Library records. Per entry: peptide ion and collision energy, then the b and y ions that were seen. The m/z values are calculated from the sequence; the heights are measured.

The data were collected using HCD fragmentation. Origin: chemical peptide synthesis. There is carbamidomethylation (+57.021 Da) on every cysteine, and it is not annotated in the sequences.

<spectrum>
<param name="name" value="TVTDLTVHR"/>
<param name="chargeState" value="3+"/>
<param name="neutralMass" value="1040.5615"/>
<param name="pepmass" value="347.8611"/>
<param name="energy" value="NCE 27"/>
<mz_array>156.593 175.119 201.123 206.127 256.651 302.171 312.178 313.193 370.706 411.246 417.198 421.230 470.764 512.294 625.378 740.405 841.453</mz_array>
<intensity_array>40 300 350 30 60 20 360 220 110 500 20 260 20 999 659 340 60</intensity_array>
<label>"y2++" "y1" "b2" "y3++" "y4++" "b3" "y2" "y5++" "y6++" "y3" "b4" "y7++" "y8++" "y4" "y5" "y6" "y7"</label>
</spectrum>

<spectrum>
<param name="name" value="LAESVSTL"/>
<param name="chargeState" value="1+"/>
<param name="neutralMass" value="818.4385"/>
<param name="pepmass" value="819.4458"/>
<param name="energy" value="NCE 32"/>
<mz_array>185.128 233.150 314.171 320.182 401.203 419.250 500.271 587.304</mz_array>
<intensity_array>999 262 642 190 678 48 143 83</intensity_array>
<label>"b2" "y2" "b3" "y3" "b4" "y4" "b5" "b6"</label>
</spectrum>

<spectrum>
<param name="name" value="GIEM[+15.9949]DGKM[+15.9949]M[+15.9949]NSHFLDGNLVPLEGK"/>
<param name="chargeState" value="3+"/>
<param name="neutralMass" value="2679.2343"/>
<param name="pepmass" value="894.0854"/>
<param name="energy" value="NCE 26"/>
<mz_array>204.134 300.155 333.177 543.314 690.273 763.807 820.349 877.863 926.531 1019.937 1069.471 1154.642 1301.710</mz_array>
<intensity_array>222 111 111 999 111 111 55 55 111 166 278 111 111</intensity_array>
<label>"y2" "b3" "y3" "y5" "b12++" "b13++" "b14++" "b15++" "y9" "b18++" "b19++" "y11" "y12"</label>
</spectrum>

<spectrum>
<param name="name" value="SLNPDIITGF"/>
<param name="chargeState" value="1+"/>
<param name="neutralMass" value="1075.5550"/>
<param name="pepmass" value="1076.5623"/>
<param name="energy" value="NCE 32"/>
<mz_array>201.123 315.166 412.219 527.246 640.330 753.414 762.403</mz_array>
<intensity_array>369 923 521 815 999 261 315</intensity_array>
<label>"b2" "b3" "b4" "b5" "b6" "b7" "y7"</label>
</spectrum>

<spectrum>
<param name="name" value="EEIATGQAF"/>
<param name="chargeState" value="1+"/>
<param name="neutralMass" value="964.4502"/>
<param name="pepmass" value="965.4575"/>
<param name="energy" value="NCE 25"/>
<mz_array>166.086 237.123 259.092 365.182 372.177 422.203 443.214 523.251 544.261 594.288 601.283 707.372 729.341 800.378</mz_array>
<intensity_array>70 50 240 230 370 150 450 809 559 569 210 240 719 999</intensity_array>
<label>"y1" "y2" "b2" "y3" "b3" "y4" "b4" "y5" "b5" "y6" "b6" "y7" "b7" "b8"</label>
</spectrum>

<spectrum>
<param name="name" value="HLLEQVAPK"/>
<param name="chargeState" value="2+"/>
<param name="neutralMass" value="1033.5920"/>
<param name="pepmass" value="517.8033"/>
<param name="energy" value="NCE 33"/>
<mz_array>147.113 244.166 251.150 311.171 315.203 360.706 364.234 414.271 493.277 542.330 621.336 671.372 720.404 784.456 791.441 897.540</mz_array>
<intensity_array>260 999 639 60 240 40 100 40 150 50 410 110 290 500 290 240</intensity_array>
<label>"y1" "y2" "b2" "b5++" "y3" "b6++" "b3" "y4" "b4" "y5" "b5" "y6" "b6" "y7" "b7" "y8"</label>
</spectrum>

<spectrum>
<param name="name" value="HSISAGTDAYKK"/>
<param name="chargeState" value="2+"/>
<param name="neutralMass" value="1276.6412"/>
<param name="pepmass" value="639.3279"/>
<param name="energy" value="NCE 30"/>
<mz_array>147.113 225.098 275.208 338.182 385.177 425.214 438.271 470.740 496.251 509.308 553.273 566.275 570.798 725.383 769.348 782.404 840.385 853.441 940.473 1003.448 1053.557 1131.543 1140.589</mz_array>
<intensity_array>160 999 210 220 20 70 70 20 70 270 20 20 120 20 200 180 260 160 579 380 749 120 689</intensity_array>
<label>"y1" "b2" "y2" "b3" "b8++" "b4" "y3" "y9++" "b5" "y4" "b6" "b11++" "y11++" "y6" "b8" "y7" "b9" "y8" "y9" "b10" "y10" "b11" "y11"</label>
</spectrum>

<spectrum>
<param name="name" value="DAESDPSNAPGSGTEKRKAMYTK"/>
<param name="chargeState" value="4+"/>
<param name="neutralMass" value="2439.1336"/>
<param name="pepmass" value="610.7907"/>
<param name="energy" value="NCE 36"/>
<mz_array>147.113 187.071 248.160 316.114 403.146 411.224 513.300 518.173 518.608 542.287 613.301 628.345 641.663 656.856 700.372 702.258 728.882 777.409 812.927 816.301 869.949 887.338 897.497 913.465 961.991</mz_array>
<intensity_array>60 330 70 140 30 40 50 70 290 40 20 10 170 50 80 20 240 999 130 40 80 20 10 90 50</intensity_array>
<label>"y1" "b2" "y2" "b3" "b4" "y3" "y8++" "b5" "y14+++" "y15+++" "y5" "y10++" "y18+++" "y11++" "y12++" "b7" "y13++" "y14++" "y15++" "b8" "y16++" "b9" "y7" "y17++" "y18++"</label>
</spectrum>

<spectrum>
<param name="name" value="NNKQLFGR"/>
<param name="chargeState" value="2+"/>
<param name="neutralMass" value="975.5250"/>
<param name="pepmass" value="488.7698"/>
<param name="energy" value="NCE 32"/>
<mz_array>175.119 229.093 232.140 357.188 374.727 379.209 431.748 485.247 492.293 620.352 748.446 862.489</mz_array>
<intensity_array>440 110 170 60 100 340 80 60 819 999 430 40</intensity_array>
<label>"y1" "b2" "y2" "b3" "y6++" "y3" "y7++" "b4" "y4" "y5" "y6" "y7"</label>
</spectrum>

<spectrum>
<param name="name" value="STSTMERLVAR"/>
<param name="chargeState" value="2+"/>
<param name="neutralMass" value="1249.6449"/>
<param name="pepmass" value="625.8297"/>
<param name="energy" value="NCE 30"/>
<mz_array>175.119 189.087 246.156 307.708 345.224 372.230 437.750 458.309 488.274 531.790 582.314 614.410 793.351 906.435 1005.503 1076.541</mz_array>
<intensity_array>999 717 179 615 102 51 51 154 128 154 51 51 128 128 282 538</intensity_array>
<label>"y1" "b2" "y2" "y5++" "y3" "y6++" "y7++" "y4" "y8++" "y9++" "y10++" "y5" "b7" "b8" "b9" "b10"</label>
</spectrum>

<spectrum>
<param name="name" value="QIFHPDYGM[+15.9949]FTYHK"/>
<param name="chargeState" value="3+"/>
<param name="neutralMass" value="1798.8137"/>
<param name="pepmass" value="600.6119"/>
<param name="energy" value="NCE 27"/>
<mz_array>147.113 242.150 284.172 348.179 421.697 447.235 526.277 531.739 548.283 637.779 695.351 706.309 779.843 827.361 836.385 899.408 1062.471 1274.551</mz_array>
<intensity_array>280 170 150 60 160 150 80 230 370 999 500 180 430 60 90 80 60 260</intensity_array>
<label>"y1" "b2" "y2" "y5++" "y6++" "y3" "b4" "y8++" "y4" "y10++" "y5" "y11++" "y12++" "b13++" "y13++" "y7" "y8" "y10"</label>
</spectrum>

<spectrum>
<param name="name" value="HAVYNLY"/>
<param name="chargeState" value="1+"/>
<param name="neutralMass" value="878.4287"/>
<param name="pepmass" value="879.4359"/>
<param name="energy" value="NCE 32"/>
<mz_array>209.103 295.165 308.172 409.208 471.235 572.271 585.278 671.340 698.362</mz_array>
<intensity_array>999 30 589 10 190 10 240 20 200</intensity_array>
<label>"b2" "y2" "b3" "y3" "b4" "y4" "b5" "y5" "b6"</label>
</spectrum>

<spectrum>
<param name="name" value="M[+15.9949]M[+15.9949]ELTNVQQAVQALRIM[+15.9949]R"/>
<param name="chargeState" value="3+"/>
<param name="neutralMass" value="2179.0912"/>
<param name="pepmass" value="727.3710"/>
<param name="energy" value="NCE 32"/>
<mz_array>175.119 295.078 322.154 424.121 452.263 501.797 537.205 537.316 601.345 638.252 665.375 714.909 752.295 771.930 822.454 851.364 878.996 903.519 943.517 1017.035</mz_array>
<intensity_array>107 505 21 344 11 21 97 54 107 21 354 236 21 408 999 21 591 107 623 43</intensity_array>
<label>"y1" "b2" "y2" "b3" "y7++" "y8++" "b4" "y9++" "y10++" "b5" "y11++" "y12++" "b6" "y13++" "y14++" "b7" "y15++" "y7" "y16++" "y17++"</label>
</spectrum>